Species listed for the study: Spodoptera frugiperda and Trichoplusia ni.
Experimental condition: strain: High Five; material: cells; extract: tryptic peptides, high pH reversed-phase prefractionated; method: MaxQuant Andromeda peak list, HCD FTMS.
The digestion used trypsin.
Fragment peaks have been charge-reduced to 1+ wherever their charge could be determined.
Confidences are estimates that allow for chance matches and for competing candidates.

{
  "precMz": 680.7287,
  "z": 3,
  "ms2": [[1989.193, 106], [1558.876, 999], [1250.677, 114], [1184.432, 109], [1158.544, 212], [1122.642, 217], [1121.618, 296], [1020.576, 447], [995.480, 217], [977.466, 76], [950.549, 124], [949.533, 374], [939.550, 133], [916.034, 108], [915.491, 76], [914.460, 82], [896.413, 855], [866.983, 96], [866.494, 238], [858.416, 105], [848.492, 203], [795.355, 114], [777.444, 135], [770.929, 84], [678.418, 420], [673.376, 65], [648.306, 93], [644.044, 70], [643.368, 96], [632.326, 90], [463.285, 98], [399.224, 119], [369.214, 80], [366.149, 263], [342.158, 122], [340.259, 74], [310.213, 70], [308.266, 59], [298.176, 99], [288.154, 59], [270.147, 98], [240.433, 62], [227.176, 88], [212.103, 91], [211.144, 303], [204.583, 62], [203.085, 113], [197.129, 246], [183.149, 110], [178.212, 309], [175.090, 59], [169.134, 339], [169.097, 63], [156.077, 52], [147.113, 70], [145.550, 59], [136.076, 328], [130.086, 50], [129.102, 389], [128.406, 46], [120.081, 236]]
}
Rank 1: LPVTAPVLQTATASQVTSKK (high)
Modifications: none
Precursor mass error: +0.8 ppm
Matched intensity: 41%
Cleavages seen: 11 of 19
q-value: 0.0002
From protein: ATP-binding cassette sub-family F member 3 (LOC113504503, A0A7E5WR56)
Position in protein: 142-161
Precursor neutral mass: 2039.164 Da
What each peak is: [(147.113, "y1"), (463.285, "y4"), (777.444, "y7"), (848.492, "y8"), (949.533, "y9"), (1020.576, "y10"), (1121.618, "y11"), (1558.876, "y15"), (211.144, "b2"), (310.213, "b3"), (678.418, "b7"), (129.102, "y1-H2O"), (130.086, "y1-NH3"), (770.929, "y15-H2O²⁺"), (183.149, "a2"), (270.147, "TAP internal"), (288.154, "VTS internal"), (298.176, "PVT internal"), (369.214, "PVTA internal")]